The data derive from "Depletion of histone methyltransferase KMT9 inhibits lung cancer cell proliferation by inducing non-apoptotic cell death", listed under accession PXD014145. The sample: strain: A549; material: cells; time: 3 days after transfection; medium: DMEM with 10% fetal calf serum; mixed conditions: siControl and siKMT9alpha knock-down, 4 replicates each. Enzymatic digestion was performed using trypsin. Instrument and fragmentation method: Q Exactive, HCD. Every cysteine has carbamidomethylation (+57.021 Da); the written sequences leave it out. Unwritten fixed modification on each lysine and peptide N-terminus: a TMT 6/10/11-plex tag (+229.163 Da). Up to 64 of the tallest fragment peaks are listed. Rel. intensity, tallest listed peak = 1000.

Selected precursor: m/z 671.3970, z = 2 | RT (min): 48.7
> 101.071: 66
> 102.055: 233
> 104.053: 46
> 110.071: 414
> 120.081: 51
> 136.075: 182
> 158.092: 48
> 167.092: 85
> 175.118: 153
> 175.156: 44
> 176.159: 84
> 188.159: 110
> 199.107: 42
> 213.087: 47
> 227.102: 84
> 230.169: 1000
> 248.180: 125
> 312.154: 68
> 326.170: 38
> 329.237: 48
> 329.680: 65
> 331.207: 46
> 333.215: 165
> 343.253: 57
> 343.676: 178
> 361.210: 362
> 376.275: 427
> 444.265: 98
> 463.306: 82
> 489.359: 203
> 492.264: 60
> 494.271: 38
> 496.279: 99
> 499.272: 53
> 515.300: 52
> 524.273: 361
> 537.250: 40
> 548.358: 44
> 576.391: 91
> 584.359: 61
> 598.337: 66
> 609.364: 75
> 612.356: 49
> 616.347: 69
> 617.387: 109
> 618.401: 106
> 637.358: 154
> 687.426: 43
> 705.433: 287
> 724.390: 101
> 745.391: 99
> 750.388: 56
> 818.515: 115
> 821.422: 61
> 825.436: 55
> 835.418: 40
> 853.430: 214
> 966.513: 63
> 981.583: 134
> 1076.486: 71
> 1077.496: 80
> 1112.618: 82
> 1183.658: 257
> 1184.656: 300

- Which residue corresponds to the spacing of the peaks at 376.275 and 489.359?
  The gap is 113.084, which matches leucine or isoleucine (L/I), residue mass 113.084.

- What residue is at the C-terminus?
  Lysine (K).

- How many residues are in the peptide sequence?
  Residues: 7.

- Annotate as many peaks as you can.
  102.06: E immonium
104.05: M immonium
136.08: Y immonium
230.17: whole tag
333.22: a1
361.21: b1
376.28: y1
489.36: y2
496.28: a2
524.27: b2
609.36: a3
618.40: y3
637.36: b3
687.43: y4-H2O
705.43: y4
724.39: b4
818.52: y5
825.44: a5
835.42: b5-H2O
853.43: b5
966.51: b6
981.58: y6

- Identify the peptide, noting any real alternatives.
  MYISELK
P(correct): 99%

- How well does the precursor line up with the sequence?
  We calculate m/z 671.3963, so the error is +1.1 ppm.

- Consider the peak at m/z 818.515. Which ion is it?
  The annotation at m/z 818.515 is y5, which stands for the last 5 residues (ISELK), charge 1+.

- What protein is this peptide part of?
  Microtubule-actin cross-linking factor 1, isoforms 1/2/3/4/5 (MACF1, Q9UPN3), residues 1048 to 1054.

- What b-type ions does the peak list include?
  b1, b2, b3, b4, b5 and b6.